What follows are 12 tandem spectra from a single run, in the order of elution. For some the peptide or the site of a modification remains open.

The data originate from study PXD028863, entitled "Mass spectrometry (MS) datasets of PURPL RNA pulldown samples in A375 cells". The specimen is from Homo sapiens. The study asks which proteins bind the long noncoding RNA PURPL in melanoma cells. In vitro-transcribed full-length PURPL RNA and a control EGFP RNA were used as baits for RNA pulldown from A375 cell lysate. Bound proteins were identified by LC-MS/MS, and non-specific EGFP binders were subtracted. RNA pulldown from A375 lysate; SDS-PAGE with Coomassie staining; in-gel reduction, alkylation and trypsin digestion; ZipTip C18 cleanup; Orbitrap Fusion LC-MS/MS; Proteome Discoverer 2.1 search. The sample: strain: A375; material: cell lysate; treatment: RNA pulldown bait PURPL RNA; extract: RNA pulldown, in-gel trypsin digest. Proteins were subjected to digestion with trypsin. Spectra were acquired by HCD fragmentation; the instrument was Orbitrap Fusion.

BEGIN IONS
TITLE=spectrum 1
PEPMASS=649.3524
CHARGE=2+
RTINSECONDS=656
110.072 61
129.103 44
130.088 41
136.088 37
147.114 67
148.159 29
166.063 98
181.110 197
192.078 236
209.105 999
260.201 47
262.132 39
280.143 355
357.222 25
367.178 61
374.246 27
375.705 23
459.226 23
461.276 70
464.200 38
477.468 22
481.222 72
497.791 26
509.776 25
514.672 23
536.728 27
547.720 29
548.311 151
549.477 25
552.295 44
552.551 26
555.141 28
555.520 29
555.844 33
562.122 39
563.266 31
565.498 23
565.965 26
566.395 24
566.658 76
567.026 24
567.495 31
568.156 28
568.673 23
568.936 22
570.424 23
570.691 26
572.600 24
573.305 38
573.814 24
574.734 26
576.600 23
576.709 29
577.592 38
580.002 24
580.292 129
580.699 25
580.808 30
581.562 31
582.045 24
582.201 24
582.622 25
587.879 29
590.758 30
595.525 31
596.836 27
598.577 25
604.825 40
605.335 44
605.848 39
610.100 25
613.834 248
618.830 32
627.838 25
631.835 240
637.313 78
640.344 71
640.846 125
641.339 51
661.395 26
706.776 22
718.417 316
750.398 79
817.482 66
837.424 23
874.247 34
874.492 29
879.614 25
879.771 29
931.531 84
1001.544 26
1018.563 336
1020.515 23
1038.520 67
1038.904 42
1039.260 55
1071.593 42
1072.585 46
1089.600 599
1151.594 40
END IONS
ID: HAAAALAAM[Oxidation]NGRK (80%)
What each peak is: Imm-H at 110.072, y1-18 at 129.103, y1-17 at 130.088, y1 at 147.114, a2 at 181.110, b2 at 209.105, b3-18 at 262.132, b3 at 280.143, y10(2+) at 509.776, y12(2+) at 580.808, precursor-18(2+) at 640.344, precursor-17(2+) at 640.846, y10-17 at 1001.544, y10 at 1018.563, y11-17 at 1072.585, y11 at 1089.600, b12 at 1151.594

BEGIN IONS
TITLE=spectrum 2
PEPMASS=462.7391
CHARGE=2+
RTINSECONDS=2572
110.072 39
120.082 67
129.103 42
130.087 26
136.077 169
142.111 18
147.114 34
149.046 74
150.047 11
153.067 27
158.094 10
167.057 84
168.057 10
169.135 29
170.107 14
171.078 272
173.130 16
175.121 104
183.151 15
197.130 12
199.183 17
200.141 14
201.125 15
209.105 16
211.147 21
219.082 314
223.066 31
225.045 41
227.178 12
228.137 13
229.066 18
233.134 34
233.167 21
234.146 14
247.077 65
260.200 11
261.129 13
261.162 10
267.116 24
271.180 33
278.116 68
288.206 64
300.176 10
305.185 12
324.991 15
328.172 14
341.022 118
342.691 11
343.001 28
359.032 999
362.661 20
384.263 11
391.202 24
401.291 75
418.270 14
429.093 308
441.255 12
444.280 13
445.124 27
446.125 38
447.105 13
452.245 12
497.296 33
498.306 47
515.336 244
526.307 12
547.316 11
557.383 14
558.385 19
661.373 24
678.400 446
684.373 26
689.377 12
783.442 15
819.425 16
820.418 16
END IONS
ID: DMYNIIR (99%)
What each peak is: Imm-Y at 136.077, y1-17 at 158.094, y1 at 175.121, a2 at 219.082, b2-18 at 229.066, b2 at 247.077, y2-17 at 271.180, y2 at 288.206, y3-17 at 384.263, internal YNI at 391.202, y3 at 401.291, y4-17 at 498.306, y4 at 515.336, y5-17 at 661.373, y5 at 678.400

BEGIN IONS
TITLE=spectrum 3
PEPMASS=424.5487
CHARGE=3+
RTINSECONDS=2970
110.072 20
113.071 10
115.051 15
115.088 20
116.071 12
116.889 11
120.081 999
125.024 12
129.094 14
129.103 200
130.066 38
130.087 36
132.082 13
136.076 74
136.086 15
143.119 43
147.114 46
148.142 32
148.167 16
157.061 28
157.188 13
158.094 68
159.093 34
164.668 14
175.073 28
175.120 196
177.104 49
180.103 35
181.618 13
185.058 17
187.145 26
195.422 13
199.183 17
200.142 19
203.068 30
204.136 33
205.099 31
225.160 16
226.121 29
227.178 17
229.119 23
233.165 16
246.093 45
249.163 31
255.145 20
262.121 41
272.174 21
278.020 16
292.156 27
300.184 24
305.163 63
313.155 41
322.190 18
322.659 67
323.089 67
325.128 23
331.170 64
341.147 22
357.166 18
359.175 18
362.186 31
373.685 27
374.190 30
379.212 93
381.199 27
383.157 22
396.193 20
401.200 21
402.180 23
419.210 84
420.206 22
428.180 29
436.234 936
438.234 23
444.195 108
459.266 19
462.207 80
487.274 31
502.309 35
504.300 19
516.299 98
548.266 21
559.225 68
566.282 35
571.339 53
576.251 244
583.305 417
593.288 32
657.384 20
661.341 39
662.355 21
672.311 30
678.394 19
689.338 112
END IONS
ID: SDKMNIFGGFR (99%)
What each peak is: internal GG at 115.051, Imm-F at 120.081, y1-17 at 158.094, a2 at 175.073, y1 at 175.120, internal FG-28 at 177.104, b2-18 at 185.058, b2 at 203.068, internal FG at 205.099, internal MN at 246.093, internal FGG at 262.121, y5(2+) at 292.156, y2-17 at 305.163, b3-18 at 313.155, y2 at 322.190, y3-17 at 362.186, internal KMN at 374.190, y3 at 379.212, y4-17 at 419.210, y4 at 436.234, b4-18 at 444.195, b4 at 462.207, internal KMNI at 487.274, b5-17 at 559.225, y5-17 at 566.282, b5 at 576.251, y5 at 583.305, a6 at 661.341, b6-17 at 672.311, b6 at 689.338

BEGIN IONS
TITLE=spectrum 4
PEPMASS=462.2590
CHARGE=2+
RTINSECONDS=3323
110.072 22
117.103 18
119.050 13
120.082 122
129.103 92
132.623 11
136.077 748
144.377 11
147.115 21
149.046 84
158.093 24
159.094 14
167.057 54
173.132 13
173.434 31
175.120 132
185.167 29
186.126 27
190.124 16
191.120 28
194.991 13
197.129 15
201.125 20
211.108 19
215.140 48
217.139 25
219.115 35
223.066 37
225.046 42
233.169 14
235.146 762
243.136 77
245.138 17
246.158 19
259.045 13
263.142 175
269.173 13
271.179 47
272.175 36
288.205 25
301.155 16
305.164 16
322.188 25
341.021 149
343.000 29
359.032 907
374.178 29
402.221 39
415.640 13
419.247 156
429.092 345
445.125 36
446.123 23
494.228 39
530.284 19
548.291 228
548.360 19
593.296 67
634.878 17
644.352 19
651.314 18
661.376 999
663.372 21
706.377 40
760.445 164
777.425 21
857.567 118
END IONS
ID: VYELMLR (65%) or VYLEMLR (20%)
What each peak is (top candidate): Imm-Y at 136.077, y1-17 at 158.093, y1 at 175.120, internal EL-28 at 215.140, a2 at 235.146, internal EL at 243.136, b2 at 263.142, y2-17 at 271.179, y2 at 288.205, y5-18(2+) at 322.188, b3-18 at 374.178, y3-17 at 402.221, y3 at 419.247, y5-17 at 644.352, y5 at 661.376

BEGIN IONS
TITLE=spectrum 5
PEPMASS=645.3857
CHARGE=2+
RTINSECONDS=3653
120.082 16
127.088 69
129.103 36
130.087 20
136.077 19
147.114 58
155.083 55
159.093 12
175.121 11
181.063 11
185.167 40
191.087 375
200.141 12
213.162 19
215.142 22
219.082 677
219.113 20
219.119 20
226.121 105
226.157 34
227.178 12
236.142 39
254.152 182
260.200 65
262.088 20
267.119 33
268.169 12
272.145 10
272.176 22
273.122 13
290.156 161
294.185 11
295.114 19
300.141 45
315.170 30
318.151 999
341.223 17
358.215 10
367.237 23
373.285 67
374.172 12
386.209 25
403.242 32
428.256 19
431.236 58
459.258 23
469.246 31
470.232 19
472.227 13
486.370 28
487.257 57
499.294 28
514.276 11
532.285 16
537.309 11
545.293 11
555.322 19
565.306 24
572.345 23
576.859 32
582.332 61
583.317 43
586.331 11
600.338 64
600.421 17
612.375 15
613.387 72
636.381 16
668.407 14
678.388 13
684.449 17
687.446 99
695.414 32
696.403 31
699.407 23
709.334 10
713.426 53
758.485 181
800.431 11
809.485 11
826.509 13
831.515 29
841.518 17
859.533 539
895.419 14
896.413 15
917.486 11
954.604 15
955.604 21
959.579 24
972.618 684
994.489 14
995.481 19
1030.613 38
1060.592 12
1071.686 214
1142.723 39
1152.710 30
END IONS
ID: M[Oxidation]AVTAELKAVLK (40%) or GPYILKPTSSVK (10%)
What each peak is (top candidate): y1-18 at 129.103, y1-17 at 130.087, y1 at 147.114, b2-64 at 155.083, internal VL-28 at 185.167, a2 at 191.087, internal KA at 200.141, internal VL at 213.162, b2 at 219.082, b3-64 at 254.152, y2 at 260.200, a3 at 290.156, b3-18 at 300.141, b3 at 318.151, b5-18 at 472.227, precursor-64(2+) at 613.387, precursor-18(2+) at 636.381, y9-18 at 954.604, y9 at 972.618, y10 at 1071.686, y11 at 1142.723
Another precursor seems to contribute: NM[Oxidation]AQFSVLLPR/2 at m/z 646.35, with y1 at 175.121, b2 at 262.088, y2 at 272.176, y6 at 684.449, y7 at 831.515, y8 at 959.579, y9 at 1030.613

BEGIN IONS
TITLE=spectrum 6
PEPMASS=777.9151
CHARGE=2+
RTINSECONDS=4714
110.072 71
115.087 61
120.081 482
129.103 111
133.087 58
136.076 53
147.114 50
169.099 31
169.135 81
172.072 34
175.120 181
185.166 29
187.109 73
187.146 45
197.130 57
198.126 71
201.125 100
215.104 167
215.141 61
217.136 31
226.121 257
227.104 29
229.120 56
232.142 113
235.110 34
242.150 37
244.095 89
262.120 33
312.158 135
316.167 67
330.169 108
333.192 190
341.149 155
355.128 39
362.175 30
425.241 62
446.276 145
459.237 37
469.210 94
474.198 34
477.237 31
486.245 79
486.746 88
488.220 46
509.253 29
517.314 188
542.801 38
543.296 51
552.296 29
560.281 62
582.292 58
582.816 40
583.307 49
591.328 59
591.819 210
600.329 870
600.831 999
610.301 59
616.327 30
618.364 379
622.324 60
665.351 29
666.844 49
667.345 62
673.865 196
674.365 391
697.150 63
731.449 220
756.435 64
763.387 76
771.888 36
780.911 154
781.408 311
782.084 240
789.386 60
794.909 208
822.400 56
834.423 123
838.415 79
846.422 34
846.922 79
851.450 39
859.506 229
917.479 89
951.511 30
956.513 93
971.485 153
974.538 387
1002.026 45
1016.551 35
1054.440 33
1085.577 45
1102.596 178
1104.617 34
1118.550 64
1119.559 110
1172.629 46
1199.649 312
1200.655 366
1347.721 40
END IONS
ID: QDPLRPDTWLASR (60%)
What each peak is: y1 at 175.120, b2 at 244.095, y3-17 at 316.167, y3 at 333.192, b3 at 341.149, y4 at 446.276

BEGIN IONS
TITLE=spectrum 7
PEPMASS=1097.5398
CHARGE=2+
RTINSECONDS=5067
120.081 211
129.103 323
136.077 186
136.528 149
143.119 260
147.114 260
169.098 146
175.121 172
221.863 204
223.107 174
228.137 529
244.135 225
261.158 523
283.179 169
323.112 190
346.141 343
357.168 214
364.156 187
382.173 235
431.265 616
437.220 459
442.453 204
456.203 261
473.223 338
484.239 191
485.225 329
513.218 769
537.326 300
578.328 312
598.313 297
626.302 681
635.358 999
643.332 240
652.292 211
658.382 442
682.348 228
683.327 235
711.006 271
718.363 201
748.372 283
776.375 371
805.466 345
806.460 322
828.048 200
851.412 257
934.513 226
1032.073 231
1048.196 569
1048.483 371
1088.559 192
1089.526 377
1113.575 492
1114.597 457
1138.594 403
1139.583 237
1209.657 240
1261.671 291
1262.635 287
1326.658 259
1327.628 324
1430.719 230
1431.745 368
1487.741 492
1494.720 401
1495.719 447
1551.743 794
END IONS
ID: GIGMGNIGPAGM[Oxidation]GMEGIGFGINK (65%) or GIGMGNIGPAGMGM[Oxidation]EGIGFGINK (25%)
What each peak is (top candidate): Imm-F at 120.081, y1-18 at 129.103, a2 at 143.119, y1 at 147.114, b3 at 228.137, y2-17 at 244.135, y2 at 261.158, y4 at 431.265, b6-17 at 513.218, y5 at 578.328, b7-17 at 626.302, y6 at 635.358, b7 at 643.332, b8-18 at 682.348, b8-17 at 683.327, y16(2+) at 776.375, y8 at 805.466, b10-17 at 851.412, y9 at 934.513, y13-64 at 1262.635, y15-64 at 1430.719, y16-64 at 1487.741, y15 at 1494.720, b17-64 at 1495.719, y16 at 1551.743

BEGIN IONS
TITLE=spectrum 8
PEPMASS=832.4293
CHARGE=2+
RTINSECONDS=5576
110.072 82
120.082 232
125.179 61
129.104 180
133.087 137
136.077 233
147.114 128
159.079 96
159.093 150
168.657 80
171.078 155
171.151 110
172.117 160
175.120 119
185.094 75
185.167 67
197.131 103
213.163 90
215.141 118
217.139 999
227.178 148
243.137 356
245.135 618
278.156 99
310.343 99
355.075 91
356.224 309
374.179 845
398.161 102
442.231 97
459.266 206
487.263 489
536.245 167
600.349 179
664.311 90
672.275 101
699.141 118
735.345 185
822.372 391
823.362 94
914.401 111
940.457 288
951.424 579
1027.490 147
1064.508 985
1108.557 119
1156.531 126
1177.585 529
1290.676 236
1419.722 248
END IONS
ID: LMELNMEIRDMIR (90%)
What each peak is: y1 at 175.120, a2 at 217.139, b2 at 245.135, b3 at 374.179, a4 at 459.266, b4 at 487.263, y9 at 1177.585, y10 at 1290.676, y11 at 1419.722

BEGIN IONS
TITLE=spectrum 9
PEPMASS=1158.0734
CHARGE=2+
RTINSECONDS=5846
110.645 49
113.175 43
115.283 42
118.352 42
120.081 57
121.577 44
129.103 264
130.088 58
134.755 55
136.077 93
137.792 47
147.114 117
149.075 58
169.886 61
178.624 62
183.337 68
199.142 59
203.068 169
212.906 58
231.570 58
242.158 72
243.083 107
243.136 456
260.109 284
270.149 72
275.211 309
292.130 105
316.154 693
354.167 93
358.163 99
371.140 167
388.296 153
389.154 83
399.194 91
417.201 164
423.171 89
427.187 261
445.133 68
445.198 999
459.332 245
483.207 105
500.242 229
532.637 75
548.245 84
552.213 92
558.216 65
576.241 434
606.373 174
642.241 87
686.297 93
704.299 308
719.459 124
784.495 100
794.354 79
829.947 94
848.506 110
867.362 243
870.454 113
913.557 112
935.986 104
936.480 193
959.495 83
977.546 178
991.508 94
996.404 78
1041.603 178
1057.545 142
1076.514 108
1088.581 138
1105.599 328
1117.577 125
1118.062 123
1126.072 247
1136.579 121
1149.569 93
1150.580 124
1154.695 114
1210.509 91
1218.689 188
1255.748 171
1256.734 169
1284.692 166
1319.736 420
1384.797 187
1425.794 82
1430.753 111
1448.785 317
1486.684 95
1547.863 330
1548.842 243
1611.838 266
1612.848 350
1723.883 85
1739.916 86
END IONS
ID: SDLEMQYETLQEELM[Oxidation]ALKK (99%)
What each peak is: y1-18 at 129.103, y1-17 at 130.088, Imm-Y at 136.077, y1 at 147.114, b2 at 203.068, internal LE at 243.136, internal MQ at 260.109, y2 at 275.211, internal QY at 292.130, b3 at 316.154, internal DLE at 358.163, internal EMQ-18 at 371.140, y3 at 388.296, internal EMQ at 389.154, a4 at 417.201, internal MQY at 423.171, b4-18 at 427.187, b4 at 445.198, y4 at 459.332, internal LQEE at 500.242, a5 at 548.245, b5 at 576.241, y5 at 606.373, b6-18 at 686.297, b6 at 704.299, y6 at 719.459, y7-64 at 784.495, y7 at 848.506, b7 at 867.362, y14(2+) at 870.454, y15(2+) at 935.986, y15(2+) iso1 at 936.480, y8 at 977.546, y16-18(2+) at 991.508, b8 at 996.404, y9-64 at 1041.603, b18-17(2+) at 1076.514, y9-17 at 1088.581, y9 at 1105.599, precursor-64(2+) at 1126.072, precursor-17(2+) at 1149.569, y10-64 at 1154.695, y10 at 1218.689, y11 at 1319.736, y12-18 at 1430.753, y12 at 1448.785, y13 at 1611.838, y13 iso1 at 1612.848, y14 at 1739.916

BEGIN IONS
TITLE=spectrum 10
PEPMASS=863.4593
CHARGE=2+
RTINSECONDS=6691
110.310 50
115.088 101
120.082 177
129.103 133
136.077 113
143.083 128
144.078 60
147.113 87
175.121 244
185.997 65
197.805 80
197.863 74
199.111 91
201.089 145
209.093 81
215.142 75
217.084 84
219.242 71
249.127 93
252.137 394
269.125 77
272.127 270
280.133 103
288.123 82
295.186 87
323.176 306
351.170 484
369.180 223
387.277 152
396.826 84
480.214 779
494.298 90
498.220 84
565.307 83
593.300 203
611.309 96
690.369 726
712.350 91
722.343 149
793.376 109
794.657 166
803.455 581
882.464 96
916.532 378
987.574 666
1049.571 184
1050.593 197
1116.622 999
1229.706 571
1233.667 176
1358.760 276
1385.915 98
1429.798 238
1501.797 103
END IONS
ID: unassigned

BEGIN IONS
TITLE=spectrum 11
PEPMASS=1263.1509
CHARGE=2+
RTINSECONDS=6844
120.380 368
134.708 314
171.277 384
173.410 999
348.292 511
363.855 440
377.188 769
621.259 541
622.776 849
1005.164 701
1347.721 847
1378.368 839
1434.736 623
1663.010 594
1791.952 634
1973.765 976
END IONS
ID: NYVEDIPFLSPTFNPQEVFIR (90%)
What each peak is: b3 at 377.188, b5 at 621.259, y11 at 1347.721, y12 at 1434.736, y15 at 1791.952

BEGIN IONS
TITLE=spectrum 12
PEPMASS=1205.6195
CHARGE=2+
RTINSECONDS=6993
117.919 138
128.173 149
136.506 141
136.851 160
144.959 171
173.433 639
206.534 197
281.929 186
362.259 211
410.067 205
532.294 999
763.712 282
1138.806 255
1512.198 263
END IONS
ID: EFVRQYYTLLNQAPDM[Oxidation]LHR (60%)
What each peak is: b4 at 532.294